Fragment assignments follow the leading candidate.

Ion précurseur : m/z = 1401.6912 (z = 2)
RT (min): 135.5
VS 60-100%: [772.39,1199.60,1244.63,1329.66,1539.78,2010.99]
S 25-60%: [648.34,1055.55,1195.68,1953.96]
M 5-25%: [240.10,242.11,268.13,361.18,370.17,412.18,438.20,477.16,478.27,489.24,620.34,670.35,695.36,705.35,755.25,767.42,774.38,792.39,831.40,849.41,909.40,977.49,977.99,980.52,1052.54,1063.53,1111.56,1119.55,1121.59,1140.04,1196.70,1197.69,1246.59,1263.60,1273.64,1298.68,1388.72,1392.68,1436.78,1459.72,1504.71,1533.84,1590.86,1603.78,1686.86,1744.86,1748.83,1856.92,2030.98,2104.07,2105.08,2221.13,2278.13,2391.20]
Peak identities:
ion	m/z
y3 +GER	361.18
y4 +Q	489.24
y7 +P(ox)GL	772.39
y10 +P(ox)GL	1055.55
y12 +GS	1199.60
y13 +V	1298.68
y16 +P(ox)GA	1539.78
y17 +F	1686.86
y19 +P(ox)G	1856.92
y20 +P	1953.96
y20^2	977.49
y21 +G	2010.99
y23 +PI	2221.13
y24 +G	2278.13
y25 +P(ox)	2391.20
y26^2 +P	1244.63
y28^2 +P(ox)G	1329.66
b5	412.18
b9	792.39
b10 +G	849.41
b14	1263.60
b17 +P(ox)GA	1504.71
b18 +V	1603.78
b23	2030.98
y15-NH3^2	705.35
b3-H2O	240.10
b9-H2O	774.38
b10-H2O	831.40
precursor-H2O^2	1392.68
internal P(ox)GA	242.11
internal P(ox)GP	268.13
internal P(ox)GPP(ox)G	438.20
internal PP(ox)GPI	478.27
y20^2 M+1	977.99
Best hit: GSP(ox)GPP(ox)GPIGPP(ox)GFP(ox)GAVGSP(ox)GLP(ox)GLQGER
Estimated confidence: moderate, 75%
Other possibilities: none of these (very low, 25%)

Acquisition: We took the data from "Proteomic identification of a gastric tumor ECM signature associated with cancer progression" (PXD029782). Taxonomy: Homo sapiens. Sample conditions: material: normal distant gastric mucosa ECM (decellularized); clinical group: gastric adenocarcinoma patient. Digest: trypsin. The fragmentation method was HCD, and the measurements were made on Q Exactive.